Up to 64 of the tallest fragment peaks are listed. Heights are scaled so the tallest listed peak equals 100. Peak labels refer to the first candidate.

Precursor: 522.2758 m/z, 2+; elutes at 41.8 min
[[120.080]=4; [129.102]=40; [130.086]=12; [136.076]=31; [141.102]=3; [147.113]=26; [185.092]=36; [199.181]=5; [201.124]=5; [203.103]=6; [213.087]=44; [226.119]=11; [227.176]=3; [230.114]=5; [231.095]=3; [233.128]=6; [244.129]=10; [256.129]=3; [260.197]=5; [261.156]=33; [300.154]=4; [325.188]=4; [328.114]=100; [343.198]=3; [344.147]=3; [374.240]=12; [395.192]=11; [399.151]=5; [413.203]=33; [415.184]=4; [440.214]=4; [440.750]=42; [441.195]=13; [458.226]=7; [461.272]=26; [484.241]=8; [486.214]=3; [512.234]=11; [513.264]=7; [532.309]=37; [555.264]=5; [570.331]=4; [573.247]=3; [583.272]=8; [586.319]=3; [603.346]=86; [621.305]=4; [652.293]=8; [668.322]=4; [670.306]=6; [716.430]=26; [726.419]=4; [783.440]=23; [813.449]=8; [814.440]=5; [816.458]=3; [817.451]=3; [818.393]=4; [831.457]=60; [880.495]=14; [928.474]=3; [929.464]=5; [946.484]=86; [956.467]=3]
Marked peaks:
129.102 → y1-H2O
130.086 → y1-NH3
147.113 → y1
185.092 → a2
201.124 → int SL
213.087 → b2
230.114 → int AAS
244.129 → y2-NH3
261.156 → y2
300.154 → int DIA
328.114 → b3
343.198 → int IAAS
344.147 → int DDI
374.240 → y3
413.203 → a4
415.184 → int DDIA
441.195 → b4
461.272 → y4
484.241 → a5
512.234 → b5
513.264 → p-H2O^2
532.309 → y5
583.272 → b6
586.319 → y6-NH3
603.346 → y6
652.293 → b7-H2O
670.306 → b7
716.430 → y7
813.449 → y8-H2O
831.457 → y8
928.474 → y9-H2O
929.464 → y9-NH3
946.484 → y9
Top candidate: PDDIAASLNK [probable]
Calculated monoisotopic mass: 1042.5295 Da; Cleavages seen: 9 of 9; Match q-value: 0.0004; Cleavage: one end was not made by the enzyme; Stretches of unproven order: none

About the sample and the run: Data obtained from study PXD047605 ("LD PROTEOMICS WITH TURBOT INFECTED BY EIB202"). Sample source (organism): Scophthalmus maximus. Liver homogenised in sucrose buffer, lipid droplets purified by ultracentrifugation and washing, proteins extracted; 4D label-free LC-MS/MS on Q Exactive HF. The sample: material: liver lipid droplets; time: 48 hours post-injection; treatment: PBS injection (control). The digesting enzyme was trypsin. Spectra from Q Exactive HF, fragmentation method HCD.